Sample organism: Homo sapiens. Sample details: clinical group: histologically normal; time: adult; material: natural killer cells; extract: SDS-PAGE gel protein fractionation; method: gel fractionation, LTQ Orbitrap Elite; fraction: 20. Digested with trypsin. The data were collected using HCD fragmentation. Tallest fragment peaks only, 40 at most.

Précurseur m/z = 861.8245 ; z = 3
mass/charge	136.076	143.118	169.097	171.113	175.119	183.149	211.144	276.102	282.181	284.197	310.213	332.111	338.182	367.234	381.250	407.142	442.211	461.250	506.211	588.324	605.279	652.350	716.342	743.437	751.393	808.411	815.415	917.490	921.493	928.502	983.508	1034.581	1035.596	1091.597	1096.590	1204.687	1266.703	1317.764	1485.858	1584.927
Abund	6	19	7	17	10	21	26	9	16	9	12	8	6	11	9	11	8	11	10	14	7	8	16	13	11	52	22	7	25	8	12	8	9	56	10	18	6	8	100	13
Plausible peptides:
* GILPLVGM(ox)AMVPALLGLIGYHLYR (confidence 65%)
* GILPLVGMAM(ox)VPALLGLIGYHLYR (confidence 35%)
Same sequence; the site is what is uncertain.
Precursor neutral mass: 2582.452 Da
Annotation under the best match: 175.119 -> y1; 338.182 -> y2; 588.324 -> y4; 751.393 -> y5; 808.411 -> y6; 921.493 -> y7; 461.250 -> y7++; 1034.581 -> y8; 1091.597 -> y9; 1204.687 -> y10; 1317.764 -> y11; 1485.858 -> y13; 743.437 -> y13++; 1584.927 -> y14; 171.113 -> b2; 284.197 -> b3; 381.250 -> b4; 1266.703 -> b13; 143.118 -> a2; 169.097 -> internal PA; 183.149 -> internal LP-CO; 211.144 -> internal LP; 276.102 -> internal GM(ox)A; 282.181 -> internal PAL; 310.213 -> internal PLV; 367.234 -> internal PLVG; 407.142 -> internal GM(ox)AM; 136.076 -> immonium Y